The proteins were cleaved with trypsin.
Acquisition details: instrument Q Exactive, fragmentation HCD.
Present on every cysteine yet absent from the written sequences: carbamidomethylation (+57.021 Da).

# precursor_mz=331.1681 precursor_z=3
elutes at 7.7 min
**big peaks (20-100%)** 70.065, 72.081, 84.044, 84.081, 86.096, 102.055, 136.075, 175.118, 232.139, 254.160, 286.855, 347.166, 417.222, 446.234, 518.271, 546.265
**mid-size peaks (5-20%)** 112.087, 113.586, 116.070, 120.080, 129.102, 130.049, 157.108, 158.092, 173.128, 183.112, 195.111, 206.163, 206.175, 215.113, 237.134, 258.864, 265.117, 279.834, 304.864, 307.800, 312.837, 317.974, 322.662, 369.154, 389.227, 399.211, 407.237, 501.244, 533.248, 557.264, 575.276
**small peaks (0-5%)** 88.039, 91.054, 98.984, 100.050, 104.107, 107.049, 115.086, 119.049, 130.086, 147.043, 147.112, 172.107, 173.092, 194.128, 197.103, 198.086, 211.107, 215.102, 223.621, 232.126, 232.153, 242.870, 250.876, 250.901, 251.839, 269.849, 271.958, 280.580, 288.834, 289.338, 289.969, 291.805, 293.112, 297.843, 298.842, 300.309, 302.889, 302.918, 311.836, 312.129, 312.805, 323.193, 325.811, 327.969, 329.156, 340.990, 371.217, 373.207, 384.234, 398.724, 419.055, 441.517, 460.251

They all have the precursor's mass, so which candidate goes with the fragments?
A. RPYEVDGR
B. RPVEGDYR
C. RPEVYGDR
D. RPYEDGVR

The peptide is RPYEVDGR (A). The b and y ions that match come to 9 for A, 2 for B, 3 for C and 7 for D.

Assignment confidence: very high, 99%
Marked peaks:
immonium P: 70.065
immonium V: 72.081
immonium E-H2O: 84.044
immonium D: 88.039
immonium E: 102.055
immonium R-NH3: 112.087
immonium Y: 136.075
y1-H2O: 157.108
y1-NH3: 158.092
y1: 175.118
int VD: 215.102
y2-NH3: 215.113
y4++: 223.621
y2: 232.139
b2-NH3: 237.134
b2: 254.160
int YE-CO: 265.117
int YE: 293.112
y3-H2O: 329.156
y3: 347.166
a3: 389.227
b3-H2O: 399.211
b3: 417.222
y4: 446.234
a4: 518.271
b4: 546.265
y5-H2O: 557.264
y5: 575.276